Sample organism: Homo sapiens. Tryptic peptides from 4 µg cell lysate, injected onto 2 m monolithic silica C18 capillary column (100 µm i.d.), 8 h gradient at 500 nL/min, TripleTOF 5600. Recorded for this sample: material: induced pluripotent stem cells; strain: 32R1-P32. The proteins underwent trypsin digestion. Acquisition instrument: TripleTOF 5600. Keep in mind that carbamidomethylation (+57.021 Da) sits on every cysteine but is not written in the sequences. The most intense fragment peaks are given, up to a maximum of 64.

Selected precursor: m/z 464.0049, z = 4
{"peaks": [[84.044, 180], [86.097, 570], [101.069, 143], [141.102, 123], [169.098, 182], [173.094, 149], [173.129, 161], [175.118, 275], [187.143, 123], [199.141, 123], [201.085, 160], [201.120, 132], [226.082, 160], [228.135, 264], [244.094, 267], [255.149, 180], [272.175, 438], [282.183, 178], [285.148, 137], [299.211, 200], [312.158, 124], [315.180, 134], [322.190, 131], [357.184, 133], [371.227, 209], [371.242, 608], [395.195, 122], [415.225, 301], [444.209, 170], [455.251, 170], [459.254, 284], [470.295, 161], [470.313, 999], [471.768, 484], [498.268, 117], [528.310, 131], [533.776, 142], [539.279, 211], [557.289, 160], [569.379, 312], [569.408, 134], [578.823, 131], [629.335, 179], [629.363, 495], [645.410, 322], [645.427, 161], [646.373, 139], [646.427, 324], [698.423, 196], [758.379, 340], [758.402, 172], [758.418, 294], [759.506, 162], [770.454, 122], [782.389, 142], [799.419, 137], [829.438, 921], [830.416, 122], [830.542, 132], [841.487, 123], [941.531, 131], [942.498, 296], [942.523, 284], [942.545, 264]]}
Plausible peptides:
  TVNELQNLTAAEVVVPR (very strong, 99%)
PTMs: none
Elemental formula: C80H137N23O27
Calculated monoisotopic mass: 1852.0054 Da
Precursor error: -8.0 ppm
Bonds covered: 10 of 16
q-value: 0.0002
Taxon: Homo sapiens
Precursor neutral mass: 1851.990 Da
Residues the ladder does not order: T1-V2, N3-E4, Q6-L8, T9-A11
What each peak is:
- y1 +R, 175.118
- y2 +P, 272.175
- y3 +V, 371.242
- y4 +V, 470.313
- y5 +V, 569.379
- y6 +E, 698.423
- y9 +TAA, 941.531
- b2 +TV, 201.120
- b4 +NE, 444.209
- b5 +L, 557.289
- y2-NH3, 255.149
- b5-H2O, 539.279
- a2, 173.129
- imm E-H2O, 84.044
- imm L/I, 86.097